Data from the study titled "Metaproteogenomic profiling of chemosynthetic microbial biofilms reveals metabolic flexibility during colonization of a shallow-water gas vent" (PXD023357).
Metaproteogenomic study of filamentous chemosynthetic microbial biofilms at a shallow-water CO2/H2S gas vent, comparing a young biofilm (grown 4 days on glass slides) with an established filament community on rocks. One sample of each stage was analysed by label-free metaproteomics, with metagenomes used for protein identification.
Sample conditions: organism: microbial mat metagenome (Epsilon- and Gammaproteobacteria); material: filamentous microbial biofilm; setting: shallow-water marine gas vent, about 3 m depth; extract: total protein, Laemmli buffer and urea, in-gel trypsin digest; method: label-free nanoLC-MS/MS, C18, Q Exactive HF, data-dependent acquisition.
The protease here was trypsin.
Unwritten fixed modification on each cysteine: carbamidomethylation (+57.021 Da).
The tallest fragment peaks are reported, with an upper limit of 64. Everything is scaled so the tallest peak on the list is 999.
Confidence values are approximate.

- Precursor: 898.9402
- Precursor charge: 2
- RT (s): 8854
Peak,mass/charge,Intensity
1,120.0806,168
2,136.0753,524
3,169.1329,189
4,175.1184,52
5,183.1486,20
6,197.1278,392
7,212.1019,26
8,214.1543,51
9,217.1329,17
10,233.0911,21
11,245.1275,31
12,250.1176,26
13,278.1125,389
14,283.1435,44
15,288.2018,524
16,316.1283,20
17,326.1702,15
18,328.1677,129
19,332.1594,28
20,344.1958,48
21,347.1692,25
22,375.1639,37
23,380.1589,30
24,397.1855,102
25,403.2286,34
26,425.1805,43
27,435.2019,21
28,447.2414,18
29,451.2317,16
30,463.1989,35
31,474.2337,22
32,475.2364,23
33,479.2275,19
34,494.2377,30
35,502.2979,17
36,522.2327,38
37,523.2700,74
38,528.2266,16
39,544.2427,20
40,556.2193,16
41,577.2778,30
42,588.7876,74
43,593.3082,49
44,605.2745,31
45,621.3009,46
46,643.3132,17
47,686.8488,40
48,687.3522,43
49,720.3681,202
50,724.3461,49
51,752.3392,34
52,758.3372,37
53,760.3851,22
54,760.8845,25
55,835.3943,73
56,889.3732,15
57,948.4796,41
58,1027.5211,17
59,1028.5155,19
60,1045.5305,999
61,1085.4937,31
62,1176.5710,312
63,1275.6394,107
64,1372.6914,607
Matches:
  GGYFPVMPIDSMVDLR (99%)
Formula: C81H125N19O23S2
Calculated monoisotopic mass: 1795.8637 Da
Backbone bonds with an ion: 12 of 15
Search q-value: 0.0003
Interpreted peaks:
mz,ion
1045.53,y9
1372.69,y12
136.08,Imm-Y
288.20,y2
197.13,int. PV
278.11,b3
1176.57,y10
720.37,y6
169.13,int. PV-CO
120.08,Imm-F
328.17,int. PVM
1275.64,y11
397.19,a4
588.79,y10^2
523.27,y9^2
835.39,y7
175.12,y1
593.31,a6
724.35,a7
344.20,int. FPV
621.30,b6
687.35,y12^2 M+1
425.18,b4
948.48,y8
686.85,y12^2
522.23,b5
403.23,y3
752.34,b7
245.13,int. FP
494.24,a5
250.12,a3
760.88,y13^2 M+1
475.24,int. FPVM
760.39,y13^2
544.24,int. PIDSM
1028.52,y9-H2O M+1
643.31,int. PIDSMV
217.13,int. FP-CO
502.30,y4
1027.52,y9-H2O
326.17,int. PID